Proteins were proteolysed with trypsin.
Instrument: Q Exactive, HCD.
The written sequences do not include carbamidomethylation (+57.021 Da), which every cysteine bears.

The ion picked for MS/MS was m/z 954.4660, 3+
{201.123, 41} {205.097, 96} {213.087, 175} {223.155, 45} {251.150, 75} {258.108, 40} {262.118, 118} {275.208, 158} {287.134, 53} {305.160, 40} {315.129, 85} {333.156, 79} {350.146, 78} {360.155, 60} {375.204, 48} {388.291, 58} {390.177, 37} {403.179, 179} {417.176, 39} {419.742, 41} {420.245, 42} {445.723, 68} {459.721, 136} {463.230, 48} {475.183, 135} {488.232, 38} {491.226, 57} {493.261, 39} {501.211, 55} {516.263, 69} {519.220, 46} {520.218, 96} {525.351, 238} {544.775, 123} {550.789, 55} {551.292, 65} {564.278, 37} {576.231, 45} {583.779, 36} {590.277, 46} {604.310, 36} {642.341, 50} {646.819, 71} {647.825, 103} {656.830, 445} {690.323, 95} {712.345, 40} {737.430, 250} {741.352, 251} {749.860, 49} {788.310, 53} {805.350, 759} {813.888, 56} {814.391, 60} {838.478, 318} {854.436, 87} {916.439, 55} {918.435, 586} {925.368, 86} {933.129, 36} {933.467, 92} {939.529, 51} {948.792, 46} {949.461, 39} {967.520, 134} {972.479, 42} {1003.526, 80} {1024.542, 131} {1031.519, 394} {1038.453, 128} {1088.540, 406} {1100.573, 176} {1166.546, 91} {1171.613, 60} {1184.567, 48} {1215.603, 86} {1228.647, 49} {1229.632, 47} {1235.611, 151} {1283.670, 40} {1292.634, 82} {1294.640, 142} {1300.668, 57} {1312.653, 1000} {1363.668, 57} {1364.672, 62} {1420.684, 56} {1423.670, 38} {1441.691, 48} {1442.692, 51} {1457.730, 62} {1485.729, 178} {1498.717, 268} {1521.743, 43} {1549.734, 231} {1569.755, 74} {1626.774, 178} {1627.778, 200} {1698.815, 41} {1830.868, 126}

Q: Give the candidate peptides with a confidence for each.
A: M(ox)RSEGIDIIGFGAGEPDFDTPDHIKK (99%)

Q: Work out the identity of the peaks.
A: 205.097 (GF internal), 213.087 (PD internal), 223.155 (HI-CO internal), 251.150 (HI internal), 258.108 (AGE internal), 262.118 (GFG internal), 275.208 (y(2)), 315.129 (GAGE internal), 333.156 (GFGA internal), 350.146 (PDH internal), 360.155 (PDF internal), 375.204 (IGFG internal), 388.291 (y(3)), 403.179 (b(7)^2), 419.742 (y(7)^2), 420.245 (y(7)^2 M+1), 459.721 (b(8)^2), 463.230 (PDHI internal), 475.183 (PDFD internal), 516.263 (b(9)^2), 520.218 (b(4)), 525.351 (y(4)), 544.775 (b(10)^2), 550.789 (y(9)^2), 551.292 (y(9)^2 M+1), 576.231 (PDFDT internal), 646.819 (b(12)^2), 647.825 (y(11)-H2O^2), 656.830 (y(11)^2), 690.323 (b(6)), 712.345 (y(12)-H2O^2), 737.430 (y(6)), 741.352 (y(13)-NH3^2), 749.860 (y(13)^2), 805.350 (b(7)), 813.888 (y(15)^2), 814.391 (y(15)^2 M+1), 838.478 (y(7)), 854.436 (b(8)-CH4SO), 918.435 (b(8)), 933.129 (parent-CH4SO^3), 933.467 (parent-CH4SO^3 M+1), 948.792 (parent-NH3^3), 967.520 (b(9)-CH4SO), 972.479 (y(18)^2), 1003.526 (a(9)), 1024.542 (b(10)-CH4SO), 1031.519 (b(9)), 1088.540 (b(10)), 1100.573 (y(9)), 1171.613 (b(11)-CH4SO), 1215.603 (y(10)), 1235.611 (b(11)), 1292.634 (b(12)), 1294.640 (y(11)-H2O), 1312.653 (y(11)), 1363.668 (b(13)), 1364.672 (b(13) M+1), 1420.684 (b(14)), 1441.691 (y(12)), 1442.692 (y(12) M+1), 1485.729 (b(15)-CH4SO), 1498.717 (y(13)), 1521.743 (a(15)), 1549.734 (b(15)), 1569.755 (y(14)), 1626.774 (y(15)), 1627.778 (y(15) M+1), 1830.868 (y(17))

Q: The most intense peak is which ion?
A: The peak at m/z 1312.653 is y(11): the last 11 residues (PDFDTPDHIKK), charge 1+.

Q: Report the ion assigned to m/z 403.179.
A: m/z: 403.179 | Ion: b(7)^2 | Description: the first 7 residues (MRSEGID), charge 2+